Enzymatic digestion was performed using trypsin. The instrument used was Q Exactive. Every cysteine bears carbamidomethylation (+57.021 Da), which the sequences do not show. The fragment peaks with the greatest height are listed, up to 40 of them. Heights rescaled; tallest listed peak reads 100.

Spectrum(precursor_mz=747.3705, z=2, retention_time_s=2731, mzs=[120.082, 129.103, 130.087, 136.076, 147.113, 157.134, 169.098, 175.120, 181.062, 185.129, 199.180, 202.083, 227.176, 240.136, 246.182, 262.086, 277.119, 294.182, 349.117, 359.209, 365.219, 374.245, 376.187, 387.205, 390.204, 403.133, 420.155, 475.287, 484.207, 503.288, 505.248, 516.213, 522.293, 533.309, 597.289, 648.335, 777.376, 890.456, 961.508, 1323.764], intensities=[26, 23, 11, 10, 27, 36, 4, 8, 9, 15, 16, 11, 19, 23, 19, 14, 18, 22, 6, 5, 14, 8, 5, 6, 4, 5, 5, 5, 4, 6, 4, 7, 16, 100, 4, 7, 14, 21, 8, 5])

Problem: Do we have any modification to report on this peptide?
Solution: Yes; oxidation on M5.

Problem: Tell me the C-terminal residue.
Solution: Lysine, written K.

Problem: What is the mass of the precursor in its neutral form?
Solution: It is 1492.726 Da, since (m/z − 1.00728) × 2 gives that value.

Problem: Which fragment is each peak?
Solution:
147.113 → y1 +K
294.182 → y2 +F
365.219 → y3 +A
533.309 → y5 +PA
648.335 → y6 +D
777.376 → y7 +E
890.456 → y8 +I
961.508 → y9 +A
185.129 → b2 +AL
129.103 → y1-H2O
130.087 → y1-NH3
516.213 → b5-NH3
157.134 → a2
169.098 → internal-PA
202.083 → internal-SN
240.136 → internal-PAA
262.086 → internal-NM(+15.99)
349.117 → internal-SNM(+15.99)
387.205 → internal-PAAF
420.155 → internal-SNM(+15.99)A
120.082 → imm. F

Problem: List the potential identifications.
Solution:
* ALSNM(+15.99)AIEDPAAFK: very high

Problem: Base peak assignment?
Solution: For m/z 533.309, the assignment is y5: the last 5 residues (PAAFK), charge 1+.

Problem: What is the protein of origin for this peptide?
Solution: Large ribosomal subunit protein bL20 (rplT, A0A0B7H092, Treponema phagedenis), residues 94 to 107 (not unique: other genes encoding it, 1).

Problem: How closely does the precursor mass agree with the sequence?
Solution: The m/z should be 747.3689 in theory, so the error is +2.2 ppm.

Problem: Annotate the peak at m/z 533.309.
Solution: The m/z 533.309 peak is y5, meaning the last 5 residues (PAAFK), charge 1+.